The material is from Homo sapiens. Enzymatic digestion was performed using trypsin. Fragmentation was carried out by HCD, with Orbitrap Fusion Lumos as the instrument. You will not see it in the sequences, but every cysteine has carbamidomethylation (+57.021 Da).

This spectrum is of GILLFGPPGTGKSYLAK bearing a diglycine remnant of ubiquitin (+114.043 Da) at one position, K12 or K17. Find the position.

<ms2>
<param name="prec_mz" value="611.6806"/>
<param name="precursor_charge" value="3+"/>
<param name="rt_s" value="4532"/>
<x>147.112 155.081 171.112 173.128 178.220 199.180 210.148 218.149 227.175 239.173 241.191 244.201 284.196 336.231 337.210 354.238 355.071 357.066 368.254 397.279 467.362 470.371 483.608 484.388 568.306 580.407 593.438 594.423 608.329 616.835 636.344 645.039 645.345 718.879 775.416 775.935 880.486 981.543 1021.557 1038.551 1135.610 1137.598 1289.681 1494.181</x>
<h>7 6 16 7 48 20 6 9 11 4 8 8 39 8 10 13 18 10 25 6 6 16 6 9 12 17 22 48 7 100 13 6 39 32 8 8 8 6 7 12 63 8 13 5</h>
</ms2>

The modification is located at K12, i.e. GILLFGPPGTGK[+114.0429]SYLAK. Fits K12, not K17: y1 at 147.112 and y2 at 218.149.

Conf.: high, 90%
Alternative assignments: GILLFGPPGTGKSYLAK[+114.0429], very low, 5%
Peak identities, taking the likeliest candidate:
- y1, 147.112
- int GP, 155.081
- b2, 171.112
- int IL-CO, 199.180
- y2, 218.149
- int IL, 227.175
- b3, 284.196
- b4, 397.279
- y10++, 568.306
- y11-NH3++, 608.329
- y11++, 616.835
- y12-H2O++, 636.344
- y12++, 645.345
- y13++, 718.879
- y14++, 775.416
- y7, 880.486
- y8, 981.543
- y9, 1038.551
- y10, 1135.610
- y12, 1289.681